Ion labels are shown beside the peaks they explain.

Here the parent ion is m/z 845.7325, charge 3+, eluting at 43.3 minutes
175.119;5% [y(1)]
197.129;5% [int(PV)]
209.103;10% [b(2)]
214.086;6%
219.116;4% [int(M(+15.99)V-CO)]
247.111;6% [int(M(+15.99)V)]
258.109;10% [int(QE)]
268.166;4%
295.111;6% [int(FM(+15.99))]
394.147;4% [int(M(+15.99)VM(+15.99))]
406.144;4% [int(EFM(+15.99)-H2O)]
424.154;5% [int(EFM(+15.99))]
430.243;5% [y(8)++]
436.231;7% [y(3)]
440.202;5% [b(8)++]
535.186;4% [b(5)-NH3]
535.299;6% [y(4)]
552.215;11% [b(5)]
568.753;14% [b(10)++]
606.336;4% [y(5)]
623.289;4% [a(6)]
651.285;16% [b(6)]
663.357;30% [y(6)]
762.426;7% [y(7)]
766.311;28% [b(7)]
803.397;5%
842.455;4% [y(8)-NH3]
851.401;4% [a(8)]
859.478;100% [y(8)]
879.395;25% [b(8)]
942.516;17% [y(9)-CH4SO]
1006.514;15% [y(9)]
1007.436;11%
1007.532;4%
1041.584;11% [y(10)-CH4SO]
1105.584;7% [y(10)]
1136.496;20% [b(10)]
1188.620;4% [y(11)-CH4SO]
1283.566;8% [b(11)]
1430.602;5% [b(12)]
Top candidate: HADNNVDIQEFM(+15.99)VM(+15.99)PVGAVNFR (firm)
Modified residues: oxidation on M12 and oxidation on M14
Formula: C109H167N31O35S2
Calculated monoisotopic mass: 2534.1682 Da
Share of listed intensity explained: 94%
Bond coverage: 16 of 21
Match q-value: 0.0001
Protein's organism: Tepidimicrobium xylanilyticum
Order taken from the database: H1-A2, D3-N5, Q9-E10, N20-F21

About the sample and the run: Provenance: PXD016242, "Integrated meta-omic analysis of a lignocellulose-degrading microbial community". Sample conditions: organism: SEM1b microbial consortium (Ruminiclostridium thermocellum, Coprothermobacter proteolyticus, Methanothermobacter thermautotrophicus and others); material: cells from culture; medium: spruce cellulose medium; time: 23 h. Digestion: trypsin. MS2 spectra: HCD, acquired on Q Exactive.